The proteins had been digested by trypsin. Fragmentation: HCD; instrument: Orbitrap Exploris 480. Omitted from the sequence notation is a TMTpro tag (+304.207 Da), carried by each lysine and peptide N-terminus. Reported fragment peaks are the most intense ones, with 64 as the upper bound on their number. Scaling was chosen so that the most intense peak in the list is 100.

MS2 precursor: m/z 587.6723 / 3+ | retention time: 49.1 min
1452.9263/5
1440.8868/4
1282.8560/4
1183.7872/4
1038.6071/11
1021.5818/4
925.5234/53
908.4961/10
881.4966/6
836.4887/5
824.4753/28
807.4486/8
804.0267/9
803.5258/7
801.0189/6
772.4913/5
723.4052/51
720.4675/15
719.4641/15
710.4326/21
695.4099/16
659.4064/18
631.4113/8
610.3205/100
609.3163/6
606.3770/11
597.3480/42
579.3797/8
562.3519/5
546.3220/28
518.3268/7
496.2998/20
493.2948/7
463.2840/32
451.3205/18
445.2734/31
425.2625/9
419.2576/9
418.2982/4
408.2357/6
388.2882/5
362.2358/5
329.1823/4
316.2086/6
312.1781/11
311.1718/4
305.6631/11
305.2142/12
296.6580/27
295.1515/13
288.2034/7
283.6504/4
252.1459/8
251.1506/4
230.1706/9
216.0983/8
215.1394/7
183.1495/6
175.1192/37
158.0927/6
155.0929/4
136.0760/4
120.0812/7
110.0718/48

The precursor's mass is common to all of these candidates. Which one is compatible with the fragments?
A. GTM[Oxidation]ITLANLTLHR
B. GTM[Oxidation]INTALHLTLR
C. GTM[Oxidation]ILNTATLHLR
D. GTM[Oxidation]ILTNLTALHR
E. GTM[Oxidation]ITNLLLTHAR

D, namely GTM[Oxidation]ILTNLTALHR.

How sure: secure, 99%
Identified fragments: 610.3205 b_3+, 925.5234 y_8+, 723.4052 b_4+, 110.0718 imm(H), 597.3480 y_5+, 175.1192 y_1+, 463.2840 b_2+, 445.2734 b_2-H2O+, 824.4753 y_7+, 546.3220 b_3-CH4SO+, 710.4326 y_6+, 496.2998 y_4+, 659.4064 b_4-CH4SO+, 695.4099 a_4+, 295.1515 y_2-NH3+, 305.2142 cleaved tag, 1038.6071 y_9+, 312.1781 y_2+, 908.4961 y_8-NH3+, 425.2625 y_3+, 807.4486 y_7-NH3+, 216.0983 int TN, 215.1394 int LT, 158.0927 y_1-NH3+, 408.2357 y_3-NH3+, 362.2358 b_1+, 836.4887 b_5+, 772.4913 b_5-CH4SO+, 329.1823 int LTN, 1021.5818 y_9-NH3+, 311.1718 int LTN-H2O, 251.1506 int LH